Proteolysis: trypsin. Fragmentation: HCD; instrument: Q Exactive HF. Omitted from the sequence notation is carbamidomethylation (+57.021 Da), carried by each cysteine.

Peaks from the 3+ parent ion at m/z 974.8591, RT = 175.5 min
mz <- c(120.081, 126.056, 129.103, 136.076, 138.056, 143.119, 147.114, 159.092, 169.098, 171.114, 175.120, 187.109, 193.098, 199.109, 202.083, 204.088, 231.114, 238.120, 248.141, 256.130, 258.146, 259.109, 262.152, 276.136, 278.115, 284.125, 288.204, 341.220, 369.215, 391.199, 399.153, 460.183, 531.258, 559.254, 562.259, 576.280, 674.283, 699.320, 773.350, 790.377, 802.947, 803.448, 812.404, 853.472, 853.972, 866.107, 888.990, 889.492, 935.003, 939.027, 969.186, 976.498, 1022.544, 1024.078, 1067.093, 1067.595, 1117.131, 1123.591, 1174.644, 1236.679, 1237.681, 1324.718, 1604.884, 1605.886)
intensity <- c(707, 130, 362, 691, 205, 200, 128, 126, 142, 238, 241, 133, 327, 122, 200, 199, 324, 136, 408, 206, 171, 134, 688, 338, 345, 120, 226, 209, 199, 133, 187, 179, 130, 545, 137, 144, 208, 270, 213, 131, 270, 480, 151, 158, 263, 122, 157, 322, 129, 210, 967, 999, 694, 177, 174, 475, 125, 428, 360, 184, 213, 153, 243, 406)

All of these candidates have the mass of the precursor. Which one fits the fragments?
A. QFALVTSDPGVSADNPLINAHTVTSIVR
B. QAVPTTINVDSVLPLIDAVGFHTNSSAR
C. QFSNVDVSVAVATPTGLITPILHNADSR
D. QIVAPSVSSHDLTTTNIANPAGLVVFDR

C, peptide QFSNVDVSVAVATPTGLITPILHNADSR. Per candidate, the matched b and y ions number 2 for A, 1 for B, 16 for C and 2 for D.

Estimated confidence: very high
Fragment matches: 175.120 [y1] | 262.152 [y2] | 562.259 [y5] | 699.320 [y6] | 812.404 [y7] | 1022.544 [y9] | 1123.591 [y10] | 1236.679 [y11] | 1604.884 [y15] | 802.947 [y15++] | 853.472 [y16++] | 888.990 [y17++] | 1067.093 [y21++] | 276.136 [b2] | 576.280 [b5] | 790.377 [b7] | 259.109 [b2-NH3] | 460.183 [b4-NH3] | 559.254 [b5-NH3] | 674.283 [b6-NH3] | 773.350 [b7-NH3] | 248.141 [a2] | 969.186 [prec-NH3+++] | 143.119 [int. VA-CO] | 169.098 [int. VS-H2O] | 171.114 [int. VA] | 187.109 [int. VS] | 199.109 [int. TP] | 202.083 [int. SN] | 238.120 [int. PTG-H2O] | 256.130 [int. PTG] | 258.146 [int. SVA] | 341.220 [int. VAVA] | 369.215 [int. VATP] | 120.081 [immonium F] | 803.448 [y15++ M+1] | 853.972 [y16++ M+1] | 889.492 [y17++ M+1] | 1237.681 [y11 M+1] | 1605.886 [y15 M+1]